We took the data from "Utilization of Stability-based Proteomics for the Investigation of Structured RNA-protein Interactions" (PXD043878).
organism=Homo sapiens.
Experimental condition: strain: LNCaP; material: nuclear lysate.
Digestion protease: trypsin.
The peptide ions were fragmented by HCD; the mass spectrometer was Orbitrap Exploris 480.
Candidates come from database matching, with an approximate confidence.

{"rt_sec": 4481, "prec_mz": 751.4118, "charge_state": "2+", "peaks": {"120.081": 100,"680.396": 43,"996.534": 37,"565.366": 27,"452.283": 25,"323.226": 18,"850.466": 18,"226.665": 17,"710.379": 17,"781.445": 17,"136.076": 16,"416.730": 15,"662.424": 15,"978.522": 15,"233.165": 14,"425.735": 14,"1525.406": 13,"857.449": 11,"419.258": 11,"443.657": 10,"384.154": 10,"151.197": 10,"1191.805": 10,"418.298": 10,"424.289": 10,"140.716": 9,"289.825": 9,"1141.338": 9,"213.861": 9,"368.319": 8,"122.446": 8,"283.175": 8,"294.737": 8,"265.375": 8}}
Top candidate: [TMTpro]-FIDTSQFILN - 99%
Chemical formula: C64[13C]7H109N13[15N]2O20; Calculated monoisotopic mass: 1500.8149 Da; Explained intensity: 50%; Bonds covered: 5 of 9; Cleavage: one end was not made by the enzyme
Matched peaks: immonium F at 120.081, b3 at 680.396, b6 at 996.534, b2 at 565.366, b1 at 452.283, b5-H2O at 850.466, b4 at 781.445, b6-H2O at 978.522, a1 at 424.289